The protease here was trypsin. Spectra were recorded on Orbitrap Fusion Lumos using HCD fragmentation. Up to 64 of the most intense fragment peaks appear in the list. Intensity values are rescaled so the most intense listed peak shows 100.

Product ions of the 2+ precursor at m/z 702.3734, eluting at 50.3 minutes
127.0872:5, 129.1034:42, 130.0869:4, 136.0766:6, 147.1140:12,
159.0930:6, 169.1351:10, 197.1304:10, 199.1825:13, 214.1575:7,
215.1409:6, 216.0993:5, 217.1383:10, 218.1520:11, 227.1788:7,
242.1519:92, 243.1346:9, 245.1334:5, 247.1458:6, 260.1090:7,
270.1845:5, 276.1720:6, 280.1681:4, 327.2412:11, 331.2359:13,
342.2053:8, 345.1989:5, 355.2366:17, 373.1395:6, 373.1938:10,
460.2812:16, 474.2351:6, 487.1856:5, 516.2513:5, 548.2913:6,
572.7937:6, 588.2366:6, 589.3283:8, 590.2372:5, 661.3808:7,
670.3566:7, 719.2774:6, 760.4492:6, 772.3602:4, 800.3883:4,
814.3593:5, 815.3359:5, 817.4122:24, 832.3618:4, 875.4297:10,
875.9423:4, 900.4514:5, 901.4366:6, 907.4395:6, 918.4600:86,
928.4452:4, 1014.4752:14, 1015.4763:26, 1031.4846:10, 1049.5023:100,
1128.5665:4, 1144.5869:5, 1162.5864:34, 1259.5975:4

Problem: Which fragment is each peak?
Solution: 147.11 [y1 +K] | 218.15 [y2 +A] | 331.24 [y3 +L] | 460.28 [y4 +E] | 589.33 [y5 +E] | 817.41 [y7 +NN] | 918.46 [y8 +T] | 1049.50 [y9 +M] | 1162.59 [y10 +I] | 242.15 [b3 +GAI] | 355.24 [b4 +I] | 129.10 [y1-H2O] | 130.09 [y1-NH3] | 800.39 [y7-NH3] | 900.45 [y8-H2O] | 901.44 [y8-NH3] | 1031.48 [y9-H2O] | 516.25 [y9-H2O 2+] | 572.79 [y10-H2O 2+] | 214.16 [a3] | 327.24 [a4] | 199.18 [internal II-CO] | 215.14 [internal EL-CO] | 216.10 [internal TN] | 217.14 [internal IM-CO] | 227.18 [internal II] | 243.13 [internal EL] | 245.13 [internal IM] | 373.14 [internal NEE] | 487.19 [internal NNEE]

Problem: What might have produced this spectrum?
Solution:
#1 GAIIMTNNEELAK	probable, 90%

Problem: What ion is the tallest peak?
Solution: Peak at m/z 1049.5023, assigned y9: the last 9 residues (MTNNEELAK), charge 1+.